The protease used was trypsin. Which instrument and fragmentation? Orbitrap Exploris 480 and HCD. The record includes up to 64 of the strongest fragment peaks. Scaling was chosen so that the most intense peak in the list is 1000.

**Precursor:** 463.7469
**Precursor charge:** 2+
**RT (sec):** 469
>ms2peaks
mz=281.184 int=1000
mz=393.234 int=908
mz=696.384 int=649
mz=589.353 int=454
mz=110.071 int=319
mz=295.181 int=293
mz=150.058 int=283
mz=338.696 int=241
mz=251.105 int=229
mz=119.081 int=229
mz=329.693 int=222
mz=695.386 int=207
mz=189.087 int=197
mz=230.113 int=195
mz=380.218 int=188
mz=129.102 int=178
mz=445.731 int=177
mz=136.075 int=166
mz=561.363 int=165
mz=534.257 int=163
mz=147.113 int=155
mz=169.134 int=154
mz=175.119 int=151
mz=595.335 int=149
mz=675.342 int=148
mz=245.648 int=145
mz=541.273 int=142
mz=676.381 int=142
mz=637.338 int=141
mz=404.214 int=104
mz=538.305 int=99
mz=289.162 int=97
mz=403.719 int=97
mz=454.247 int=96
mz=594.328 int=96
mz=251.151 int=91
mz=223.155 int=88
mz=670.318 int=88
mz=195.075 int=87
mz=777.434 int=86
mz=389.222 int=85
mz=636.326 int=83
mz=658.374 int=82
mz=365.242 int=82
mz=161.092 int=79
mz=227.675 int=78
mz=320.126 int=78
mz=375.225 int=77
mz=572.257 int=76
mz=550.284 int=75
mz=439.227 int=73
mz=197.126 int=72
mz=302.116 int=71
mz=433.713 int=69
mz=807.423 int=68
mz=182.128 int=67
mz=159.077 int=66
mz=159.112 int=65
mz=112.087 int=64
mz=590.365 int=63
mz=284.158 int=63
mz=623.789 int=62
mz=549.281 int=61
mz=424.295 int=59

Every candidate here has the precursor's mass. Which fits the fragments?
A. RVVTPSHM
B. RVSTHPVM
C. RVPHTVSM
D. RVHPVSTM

Pick D, RVHPVSTM. Matched ions (b and y): 4 for A, 3 for B, 4 for C and 11 for D.

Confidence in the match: fairly high, 95%
Interpreted peaks:
150.058  y1 +M
251.105  y2 +T
534.257  y5 +PVS
393.234  b3 +RVH
245.648  b4++ +P
589.353  b5 +V
295.181  b5++
676.381  b6 +S
338.696  b6++
777.434  b7 +T
389.222  b7++
320.126  y3-H2O
375.225  b3-H2O
658.374  b6-H2O
329.693  b6-H2O++
380.218  b7-H2O++
365.242  a3
561.363  a5
284.158  int. PVS
110.071  imm. H
112.087  imm. R-NH3